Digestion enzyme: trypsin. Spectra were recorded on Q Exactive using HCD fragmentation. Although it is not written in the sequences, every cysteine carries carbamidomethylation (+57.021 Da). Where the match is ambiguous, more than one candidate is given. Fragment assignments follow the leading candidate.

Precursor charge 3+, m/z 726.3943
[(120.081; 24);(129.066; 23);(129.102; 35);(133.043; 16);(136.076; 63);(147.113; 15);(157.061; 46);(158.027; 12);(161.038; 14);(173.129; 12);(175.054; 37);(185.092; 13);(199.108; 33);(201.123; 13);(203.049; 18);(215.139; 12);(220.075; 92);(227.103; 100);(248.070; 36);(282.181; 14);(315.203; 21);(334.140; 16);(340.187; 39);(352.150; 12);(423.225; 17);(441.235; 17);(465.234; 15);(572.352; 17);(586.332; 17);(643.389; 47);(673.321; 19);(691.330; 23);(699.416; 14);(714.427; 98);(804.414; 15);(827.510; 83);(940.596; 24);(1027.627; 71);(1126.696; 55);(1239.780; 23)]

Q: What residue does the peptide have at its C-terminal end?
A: Residue: lysine (K).

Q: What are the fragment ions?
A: y1 +K at 147.113 | y3 +PA at 315.203 | y5 +TR at 572.352 | y6 +A at 643.389 | y7 +A at 714.427 | y8 +I at 827.510 | y9 +I at 940.596 | y10 +S at 1027.627 | y11 +V at 1126.696 | y12 +I at 1239.780 | b2 +CS at 248.070 | y1-18 at 129.102 | y2-17 at 201.123 | a1 at 133.043 | a2 at 220.075 | int SP at 185.092 | int PE-28 at 199.108 | int IT at 215.139 | int PE at 227.103 | int TSY-18 at 334.140 | int PEI at 340.187 | int TSY at 352.150 | int PEIT at 441.235 | int ITSY at 465.234 | int PEITSY at 691.330 | imm(Y) at 136.076

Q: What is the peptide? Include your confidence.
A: CSPEITSYIVSIIAATRPAK (confidence 0.99)

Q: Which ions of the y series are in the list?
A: y1, y3, y5, y6, y7, y8, y9, y10, y11 and y12.

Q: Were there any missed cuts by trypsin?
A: No, none.

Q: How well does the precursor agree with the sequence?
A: Computed m/z 726.3927, giving +2.2 ppm error.